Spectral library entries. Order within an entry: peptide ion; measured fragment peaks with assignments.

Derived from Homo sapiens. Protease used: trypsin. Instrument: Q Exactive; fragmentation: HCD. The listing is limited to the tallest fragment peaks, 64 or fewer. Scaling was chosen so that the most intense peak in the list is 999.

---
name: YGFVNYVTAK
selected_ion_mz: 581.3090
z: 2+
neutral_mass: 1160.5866
x: [84.045, 84.082, 86.097, 87.056, 101.072, 102.056, 104.054, 110.073, 120.082, 127.088, 129.068, 129.104, 130.088, 136.077, 141.104, 143.120, 147.115, 155.083, 159.094, 169.100, 169.136, 171.114, 173.132, 175.121, 187.146, 193.099, 197.131, 201.125, 212.107, 215.143, 216.102, 218.154, 219.152, 221.092, 228.139, 234.148, 240.102, 251.105, 263.144, 319.203, 333.197, 368.162, 377.191, 399.236, 418.270, 504.758, 524.279, 533.298, 564.268, 570.272, 650.349, 695.381, 700.878, 731.361, 736.390, 763.423, 794.454, 797.462, 811.388, 859.459, 894.476, 941.526, 998.540, 1008.502]
height: [115, 193, 999, 73, 117, 95, 62, 147, 690, 259, 59, 325, 104, 915, 82, 267, 213, 209, 266, 122, 99, 178, 61, 92, 112, 62, 119, 81, 79, 116, 58, 57, 104, 147, 56, 56, 57, 152, 118, 141, 127, 100, 58, 65, 57, 63, 80, 51, 51, 208, 76, 212, 55, 233, 89, 81, 151, 58, 54, 59, 113, 58, 131, 96]
ann: [null, "immonium K-NH3", null, "immonium N", null, null, null, null, "immonium F", null, null, "y1-H2O+", "y1-NH3+", "immonium Y", null, null, "y1+", null, null, null, null, null, null, null, null, "a2+", null, "y2-NH3+", null, null, null, "y2+", null, "b2+", null, null, null, null, null, "y3+", null, "b3+", null, null, "y4+", null, null, null, null, null, null, "y6+", null, null, null, null, "y7+", null, null, null, null, "y8+", "y9+", null]
Conf.: near certain